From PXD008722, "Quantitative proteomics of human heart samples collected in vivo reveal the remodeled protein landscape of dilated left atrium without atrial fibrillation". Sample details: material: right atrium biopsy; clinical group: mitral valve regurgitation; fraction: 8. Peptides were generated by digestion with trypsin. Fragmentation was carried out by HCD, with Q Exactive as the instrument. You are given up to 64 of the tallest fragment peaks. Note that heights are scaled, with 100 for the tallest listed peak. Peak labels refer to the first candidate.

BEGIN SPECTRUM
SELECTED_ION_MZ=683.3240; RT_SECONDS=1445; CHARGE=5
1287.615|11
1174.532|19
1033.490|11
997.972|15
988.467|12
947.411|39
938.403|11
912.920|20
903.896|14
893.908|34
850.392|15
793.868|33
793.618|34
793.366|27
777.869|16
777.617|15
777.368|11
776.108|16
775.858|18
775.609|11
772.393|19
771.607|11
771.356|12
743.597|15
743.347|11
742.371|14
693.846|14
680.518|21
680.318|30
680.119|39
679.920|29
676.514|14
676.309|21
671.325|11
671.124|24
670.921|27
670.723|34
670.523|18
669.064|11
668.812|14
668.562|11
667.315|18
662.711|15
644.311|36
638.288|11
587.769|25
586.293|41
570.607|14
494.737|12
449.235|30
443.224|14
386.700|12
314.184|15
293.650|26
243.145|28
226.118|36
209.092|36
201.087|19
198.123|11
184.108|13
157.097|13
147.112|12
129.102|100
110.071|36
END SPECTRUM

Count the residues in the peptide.
It contains 33 residues.

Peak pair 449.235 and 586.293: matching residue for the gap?
Gap: 137.058 | Match: histidine (H) | Residue mass: 137.059

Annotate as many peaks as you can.
147.11: y1 +K | 449.24: y5 | 586.29: y6 +H | 293.65: y6^2 | 772.39: y8 +SV | 386.70: y8^2 | 988.47: y10 +SE | 494.74: y10^2 | 1174.53: y12 +GE | 587.77: y12^2 | 1287.62: y13 +I | 644.31: y13^2 | 693.85: y14^2 +V | 570.61: y17^3 +EGH | 912.92: y18^2 +D | 997.97: y20^2 +GI | 1033.49: y21^2 +A | 243.15: b2 +NK | 314.18: b3 +A | 443.22: b4 +E | 742.37: b7 +LAD | 676.31: b19^3 | 129.10: y1-H2O | 226.12: b2-NH3 | 670.52: p-CH4SO^5 | 679.92: p-NH3^5 | 110.07: imm(H) | 670.72: p-CH4SO^5 iso1 | 670.92: p-CH4SO^5 iso2 | 671.12: p-CH4SO^5 iso3 | 680.12: p-NH3^5 iso1 | 680.32: p-NH3^5 iso2 | 680.52: p-NH3^5 iso3

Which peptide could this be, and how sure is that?
NKAELADSM[+15.9949]KNEAGIDEGHVIGESESVHSGASK
Est. probability: 99%

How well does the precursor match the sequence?
-0.4 ppm, based on a calculated m/z of 683.3242.